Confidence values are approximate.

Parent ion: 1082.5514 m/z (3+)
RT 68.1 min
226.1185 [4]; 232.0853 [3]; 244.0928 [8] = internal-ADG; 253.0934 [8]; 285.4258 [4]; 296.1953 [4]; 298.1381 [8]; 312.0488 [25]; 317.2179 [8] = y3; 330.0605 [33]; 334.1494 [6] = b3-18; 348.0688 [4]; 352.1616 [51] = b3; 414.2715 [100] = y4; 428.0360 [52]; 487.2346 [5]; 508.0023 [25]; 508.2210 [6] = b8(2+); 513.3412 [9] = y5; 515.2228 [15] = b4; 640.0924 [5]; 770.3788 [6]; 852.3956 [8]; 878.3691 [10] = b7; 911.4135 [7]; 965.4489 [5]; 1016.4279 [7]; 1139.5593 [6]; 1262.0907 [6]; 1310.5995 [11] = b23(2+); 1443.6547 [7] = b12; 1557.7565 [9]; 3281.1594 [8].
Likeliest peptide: DVHYYAEHITVDIGHADGWLNNVIVPIGK (prob. 0.90)
Modified residues: none
Formula: C149H221N39O43
Monoisotopic mass: 3244.6305 Da
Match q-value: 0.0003
Observed mass: 3244.632 Da

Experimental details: The proteins were cleaved with trypsin.